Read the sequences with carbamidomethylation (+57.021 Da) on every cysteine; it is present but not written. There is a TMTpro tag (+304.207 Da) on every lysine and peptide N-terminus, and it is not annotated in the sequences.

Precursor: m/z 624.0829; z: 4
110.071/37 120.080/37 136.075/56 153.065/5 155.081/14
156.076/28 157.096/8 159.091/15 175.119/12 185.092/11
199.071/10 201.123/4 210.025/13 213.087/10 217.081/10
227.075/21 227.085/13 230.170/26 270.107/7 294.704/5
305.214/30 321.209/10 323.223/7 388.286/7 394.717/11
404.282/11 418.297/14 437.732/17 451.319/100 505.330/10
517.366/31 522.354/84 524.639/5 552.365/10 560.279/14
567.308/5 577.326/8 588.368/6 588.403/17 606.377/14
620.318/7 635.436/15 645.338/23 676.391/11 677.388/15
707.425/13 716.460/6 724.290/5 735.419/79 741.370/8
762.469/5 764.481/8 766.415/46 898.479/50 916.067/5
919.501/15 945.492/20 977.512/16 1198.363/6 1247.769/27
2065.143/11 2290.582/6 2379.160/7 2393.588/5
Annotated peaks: 120.080 (Imm-F), 136.075 (Imm-Y), 305.214 (cleaved tag), 418.297 (b1), 451.319 (y1), 505.330 (b2), 522.354 (y2), 588.368 (b3-H2O), 606.377 (b3), 635.436 (y3), 707.425 (a4), 724.290 (internal PDFSNY), 735.419 (b4), 764.481 (y4), 919.501 (b6)
Sequence: LSTEPSPDFSNYSEIAK, 0.99
Formula: C99[13C]14H175N21[15N]4O37
Bonds covered: 9 of 16
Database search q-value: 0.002
Measured neutral mass: 2492.302 Da

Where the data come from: Organism(s): Rattus norvegicus. Sample conditions: material: primary neurons. The digest was prepared with trypsin. The measurements were made on Orbitrap Exploris 480. These are deconvoluted peaks, so an ion of higher charge, the precursor included, can appear at its 1+ m/z.